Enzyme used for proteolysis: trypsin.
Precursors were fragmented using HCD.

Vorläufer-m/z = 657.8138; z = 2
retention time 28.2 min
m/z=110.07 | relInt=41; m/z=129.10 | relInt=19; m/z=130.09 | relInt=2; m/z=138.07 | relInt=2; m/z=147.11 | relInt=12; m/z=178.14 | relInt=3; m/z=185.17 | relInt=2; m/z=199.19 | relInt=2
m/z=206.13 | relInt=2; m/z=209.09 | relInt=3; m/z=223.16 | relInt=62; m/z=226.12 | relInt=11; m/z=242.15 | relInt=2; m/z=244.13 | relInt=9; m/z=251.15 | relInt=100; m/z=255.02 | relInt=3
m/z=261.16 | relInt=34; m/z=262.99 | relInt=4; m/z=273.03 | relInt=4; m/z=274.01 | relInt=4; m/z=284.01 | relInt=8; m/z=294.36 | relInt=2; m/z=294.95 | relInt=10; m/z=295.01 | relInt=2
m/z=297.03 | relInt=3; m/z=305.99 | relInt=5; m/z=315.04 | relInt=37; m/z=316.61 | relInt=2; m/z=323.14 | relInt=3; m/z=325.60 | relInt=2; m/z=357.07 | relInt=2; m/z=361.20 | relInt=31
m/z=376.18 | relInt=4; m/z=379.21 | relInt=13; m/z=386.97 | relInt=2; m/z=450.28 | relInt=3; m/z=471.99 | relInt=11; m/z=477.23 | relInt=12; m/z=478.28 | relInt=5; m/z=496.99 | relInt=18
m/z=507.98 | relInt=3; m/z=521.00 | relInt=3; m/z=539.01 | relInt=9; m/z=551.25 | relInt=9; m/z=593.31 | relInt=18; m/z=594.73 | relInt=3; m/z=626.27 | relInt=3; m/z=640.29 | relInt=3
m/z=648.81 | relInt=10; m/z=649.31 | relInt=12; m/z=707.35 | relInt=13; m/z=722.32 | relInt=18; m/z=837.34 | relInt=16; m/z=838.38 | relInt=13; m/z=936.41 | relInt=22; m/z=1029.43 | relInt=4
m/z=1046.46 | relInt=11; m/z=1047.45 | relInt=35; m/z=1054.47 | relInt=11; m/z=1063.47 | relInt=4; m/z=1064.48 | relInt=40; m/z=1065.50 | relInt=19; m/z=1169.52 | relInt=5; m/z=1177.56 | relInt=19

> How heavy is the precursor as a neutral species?
In daltons, 1313.613, from (m/z − 1.00728) × 2.

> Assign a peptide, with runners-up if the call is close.
HLQVDGGMTN[Deamidated]NK
Posterior probability: 0.99

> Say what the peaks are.
H immonium (110.07), y1-H2O (129.10), y1-NH3 (130.09), y1 (147.11), a2 (223.16), int(LQ) (242.15), y2-NH3 (244.13), b2 (251.15), y2 (261.16), b3-H2O (361.20), y3 (376.18), b3 (379.21), y4 (477.23), b4 (478.28), b5 (593.31), prec-H2O++ (648.81), prec-NH3++ (649.31), b7 (707.35), y7 (722.32), y8 (837.34), y9 (936.41), y10-H2O (1046.46), y10-NH3 (1047.45), b10 (1054.47), y10 (1064.48), y11 (1177.56)